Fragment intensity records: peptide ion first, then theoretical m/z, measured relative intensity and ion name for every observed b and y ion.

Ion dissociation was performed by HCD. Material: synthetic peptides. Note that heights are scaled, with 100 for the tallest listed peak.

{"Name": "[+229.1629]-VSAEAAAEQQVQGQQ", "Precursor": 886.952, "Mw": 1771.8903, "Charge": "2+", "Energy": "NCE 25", "mz": [147.0764,275.1350,329.2386,332.1565,416.2707,460.2150,487.3078,559.2834,616.3503,687.3875,758.4246,815.4006,829.4617,944.4432,958.5043,1015.4803,1086.5629,1214.6215,1313.6898,1441.7484,1498.7699,1626.8285], "intensity": [63.0,20.0,11.0,40.0,4.0,65.0,9.0,26.0,21.0,35.0,66.0,8.0,71.0,3.0,77.0,3.0,49.0,72.0,100.0,51.0,13.0,2.0], "label": ["y1","y2","b1","y3","b2","y4","b3","y5","b4","b5","b6","y7","b7","y8","b8","y9","b9","b10","b11","b12","b13","b14"]}

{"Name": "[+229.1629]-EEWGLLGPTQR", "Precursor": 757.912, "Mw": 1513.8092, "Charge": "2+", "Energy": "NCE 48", "mz": [175.1190,303.1775,359.2128,488.2554,501.2780,558.2994,671.3835,674.3347,731.3562,784.4676,841.4890,844.4402,957.5243,1014.5458,1027.5684,1156.6110], "intensity": [64.0,11.0,67.0,70.0,9.0,20.0,12.0,27.0,100.0,4.0,10.0,37.0,6.0,7.0,10.0,4.0], "label": ["y1","y2","b1","b2","y4","y5","y6","b3","b4","y7","y8","b5","b6","b7","y9","y10"]}

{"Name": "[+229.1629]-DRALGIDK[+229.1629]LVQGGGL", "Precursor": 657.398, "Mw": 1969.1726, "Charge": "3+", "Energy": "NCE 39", "mz": [132.1019,189.1234,246.1448,251.1528,286.6713,303.1663,343.2133,345.1971,371.7241,428.2661,431.2249,485.7796,501.2982,530.2933,572.3354,643.3875,664.4086,685.4194,699.9295,720.9506,742.4409,770.4848,813.4987,834.5141,855.5250,863.0248,891.5355,920.0463,970.5519,1000.6353,1115.6622,1228.7462,1285.7677], "intensity": [37.0,42.0,8.0,20.0,3.0,6.0,3.0,15.0,12.0,7.0,9.0,100.0,7.0,2.0,5.0,19.0,45.0,6.0,4.0,46.0,6.0,32.0,10.0,11.0,7.0,7.0,5.0,5.0,30.0,10.0,3.0,2.0,2.0], "label": ["y1","y2","y3","b2++","b3++","y4","b4++","b1","b5++","b6++","y5","b7++","b2","y6","b3","y11++","b8++","b4","y12++","b9++","b5","b10++","y14++","b11++","b6","b12++","b13++","b14++","b7","y8","y9","y10","y11"]}

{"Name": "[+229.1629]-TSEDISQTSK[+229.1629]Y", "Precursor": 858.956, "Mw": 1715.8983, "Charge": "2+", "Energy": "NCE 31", "mz": [331.2179,418.2499,539.3391,547.2925,626.3711,662.3195,727.4188,768.4195,775.4035,855.4774,862.4355,942.5094,990.4941,1055.5934,1091.5417,1170.6204,1178.5739,1299.6630,1386.6949], "intensity": [20.0,9.0,16.0,19.0,23.0,100.0,23.0,58.0,27.0,16.0,18.0,42.0,16.0,45.0,11.0,15.0,7.0,7.0,18.0], "label": ["b1","b2","y2","b3","y3","b4","y4","b10++","b5","y5","b6","y6","b7","y7","b8","y8","b9","y9","y10"]}

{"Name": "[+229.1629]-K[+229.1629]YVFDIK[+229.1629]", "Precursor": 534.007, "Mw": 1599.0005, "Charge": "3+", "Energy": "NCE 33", "mz": [294.2177,375.7494,425.2836,489.3598,498.8178,556.3312,604.3867,751.4551], "intensity": [16.7,33.3,83.3,50.0,16.7,100.0,16.7,33.3], "label": ["b1++","b2++","b3++","y2","b4++","b5++","y3","y4"]}

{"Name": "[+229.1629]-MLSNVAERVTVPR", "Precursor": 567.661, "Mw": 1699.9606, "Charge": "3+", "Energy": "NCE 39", "mz": [175.1190,186.1237,272.1717,361.2107,364.2323,371.2401,428.7536,464.2722,472.2878,474.2948,513.8063,561.3268,565.8131,570.8278,571.3562,614.3439,615.3473,665.8712,670.8859,675.3697,715.4053,727.4573,763.9318,774.4381,845.4752,856.4999,927.5370,974.5178,1140.6484,1227.6804,1229.6874,1330.7350,1340.7645], "intensity": [49.0,4.0,38.0,35.0,23.0,12.0,3.0,5.0,35.0,30.0,5.0,33.0,23.0,4.0,38.0,13.0,9.0,37.0,21.0,100.0,12.0,4.0,11.0,47.0,16.0,1.0,3.0,11.0,1.0,3.0,2.0,1.0,1.0], "label": ["y1","y3++","y2","b1","y6++","y3","y7++","y8++","y4","b2","y9++","b3","b8++","y10++","y5","y11++","b9++","b10++","y12++","b4","b11++","y6","b12++","b5","b6","y7","y8","b7","y10","y11","b9","b10","y12"]}

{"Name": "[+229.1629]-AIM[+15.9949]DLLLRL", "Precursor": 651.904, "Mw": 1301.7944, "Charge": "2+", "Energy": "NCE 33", "mz": [288.2030,301.2073,401.2871,414.2914,514.3712,561.3268,586.3572,627.4552,676.3537,742.4822,789.4378,889.5176,902.5219,1002.6016,1015.6059], "intensity": [6.0,28.0,4.0,17.0,12.0,3.0,22.0,100.0,46.0,4.0,11.0,3.0,11.0,3.0,5.0], "label": ["y2","b1","y3","b2","y4","b3","b8++","y5","b4","y6","b5","y7","b6","y8","b7"]}

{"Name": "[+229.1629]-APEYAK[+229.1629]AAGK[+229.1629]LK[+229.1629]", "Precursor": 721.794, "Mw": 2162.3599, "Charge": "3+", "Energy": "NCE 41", "mz": [301.2073,376.2757,452.3232,489.3598,523.3604,527.3027,559.8342,595.3527,690.3660,701.9893,737.5078,761.4031,819.0395,838.0109,903.6392,932.0872,974.6763,1045.7134], "intensity": [100.0,86.0,6.0,28.0,7.0,18.0,6.0,9.0,13.0,11.0,8.0,6.0,13.0,9.0,18.0,53.0,13.0,17.0], "label": ["b1","y1","y4++","y2","y6++","b3","b6++","b7++","b4","y7++","y8++","b5","y9++","b10++","y4","y11++","y5","y6"]}

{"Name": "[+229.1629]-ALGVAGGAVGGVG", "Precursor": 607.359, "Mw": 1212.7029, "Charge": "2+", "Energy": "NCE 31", "mz": [175.1077,232.1292,289.1506,301.2073,388.2191,471.3128,570.3813,641.4184,698.4398,755.4613,826.4984,925.5668,982.5883,1039.6097], "intensity": [12.0,2.0,6.0,2.0,3.0,4.0,15.0,15.0,6.0,32.0,100.0,24.0,11.0,34.0], "label": ["y2","y3","y4","b1","y5","b3","b4","b5","b6","b7","b8","b9","b10","b11"]}

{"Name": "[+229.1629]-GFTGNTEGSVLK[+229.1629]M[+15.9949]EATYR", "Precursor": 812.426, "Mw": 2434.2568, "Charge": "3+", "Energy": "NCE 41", "mz": [175.1190,287.1917,338.1823,434.2601,439.2299,510.2671,535.3077,592.3292,639.3097,678.3813,706.3721,807.4199,825.4668,936.4624,993.4839,1080.5159,1179.5844,1292.6685], "intensity": [100.0,70.0,32.0,57.0,14.0,58.0,49.0,42.0,31.0,23.0,71.0,34.0,21.0,28.0,19.0,24.0,16.0,13.0], "label": ["y1","b1","y2","b2","y3","y4","b3","b4","y5","y9++","b5","b6","b12++","b7","b8","b9","b10","b11"]}

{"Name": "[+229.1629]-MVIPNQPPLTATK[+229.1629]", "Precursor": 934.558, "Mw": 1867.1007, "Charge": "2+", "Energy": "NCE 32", "mz": [361.2107,376.2757,430.2762,460.2791,477.3234,478.8026,548.3605,573.3632,648.3797,649.4082,704.9217,762.4922,784.4589,859.5450,912.5175,956.5978,1009.5702,1084.6564,1198.6993,1295.7521,1408.8362,1492.8395,1507.9045], "intensity": [26.0,26.0,1.0,76.0,9.0,12.0,11.0,100.0,6.0,10.0,2.0,1.0,7.0,12.0,28.0,71.0,1.0,4.0,5.0,65.0,6.0,2.0,3.0], "label": ["b1","y1","y6++","b2","y2","y7++","y3","b3","y10++","y4","y11++","y5","b5","y6","b6","y7","b7","y8","y9","y10","y11","b12","y12"]}

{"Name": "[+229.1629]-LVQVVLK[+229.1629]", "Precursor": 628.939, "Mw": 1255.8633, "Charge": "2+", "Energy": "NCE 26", "mz": [343.2543,376.2757,442.3227,489.3598,570.3813,588.4282,669.4497,687.4966,768.5181,815.5552,881.6022,914.6236], "intensity": [100.0,58.0,90.0,60.0,58.0,74.0,64.0,46.0,42.0,72.0,28.0,66.0], "label": ["b1","y1","b2","y2","b3","y3","b4","y4","b5","y5","b6","y6"]}

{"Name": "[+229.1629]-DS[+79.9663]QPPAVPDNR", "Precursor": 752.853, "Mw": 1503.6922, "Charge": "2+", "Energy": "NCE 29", "mz": [175.1190,289.1619,345.1971,501.2416,512.1955,600.3100,640.2541,768.3999,865.4526,905.3967,993.5112,1004.4651,1160.5095,1216.5448], "intensity": [13.0,100.0,29.0,42.0,12.0,7.0,10.0,5.0,48.0,5.0,14.0,18.0,4.0,13.0], "label": ["y1","y2","b1","y4","b2","y5","b3","y7","y8","b6","y9","b7","y10","b9"]}